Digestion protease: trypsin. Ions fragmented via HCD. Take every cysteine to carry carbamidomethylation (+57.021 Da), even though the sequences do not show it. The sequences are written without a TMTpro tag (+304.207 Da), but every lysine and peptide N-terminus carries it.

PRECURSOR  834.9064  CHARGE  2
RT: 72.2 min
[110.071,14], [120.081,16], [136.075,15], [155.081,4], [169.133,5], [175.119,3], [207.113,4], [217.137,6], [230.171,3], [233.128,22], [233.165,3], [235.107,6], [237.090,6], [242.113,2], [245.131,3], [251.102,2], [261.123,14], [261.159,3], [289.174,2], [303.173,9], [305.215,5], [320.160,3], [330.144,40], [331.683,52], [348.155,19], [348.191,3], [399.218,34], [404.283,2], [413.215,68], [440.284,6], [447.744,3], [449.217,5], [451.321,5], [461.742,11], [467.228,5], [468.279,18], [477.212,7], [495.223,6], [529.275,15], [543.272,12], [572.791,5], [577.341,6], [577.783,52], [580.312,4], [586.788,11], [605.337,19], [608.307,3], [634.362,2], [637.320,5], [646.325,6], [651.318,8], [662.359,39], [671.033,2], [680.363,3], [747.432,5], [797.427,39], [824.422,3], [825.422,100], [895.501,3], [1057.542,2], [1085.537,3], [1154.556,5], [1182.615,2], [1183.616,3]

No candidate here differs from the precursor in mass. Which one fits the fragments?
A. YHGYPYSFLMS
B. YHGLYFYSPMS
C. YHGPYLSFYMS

The answer is A, YHGYPYSFLMS.

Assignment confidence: secure
Assignments: 110.071 -> Imm-H; 120.081 -> Imm-F; 136.075 -> Imm-Y; 207.113 -> SF-28 internal; 217.137 -> LM-28 internal; 233.128 -> YP-28 internal; 233.165 -> FL-28 internal; 235.107 -> SF internal; 237.090 -> y(2); 245.131 -> LM internal; 251.102 -> YS internal; 261.123 -> YP internal; 261.159 -> FL internal; 305.215 -> intact tag; 330.144 -> PYS-18 internal; 348.155 -> PYS internal; 348.191 -> SFL internal; 440.284 -> a(1); 461.742 -> b(5)^2; 468.279 -> b(1); 495.223 -> PYSF internal; 543.272 -> b(6)^2; 577.341 -> a(2); 577.783 -> b(7)-18^2; 586.788 -> b(7)^2; 605.337 -> b(2); 608.307 -> PYSFL internal; 634.362 -> a(3); 651.318 -> b(8)-18^2; 662.359 -> b(3); 797.427 -> a(4); 825.422 -> b(4); 1057.542 -> a(6); 1085.537 -> b(6); 1154.556 -> b(7)-18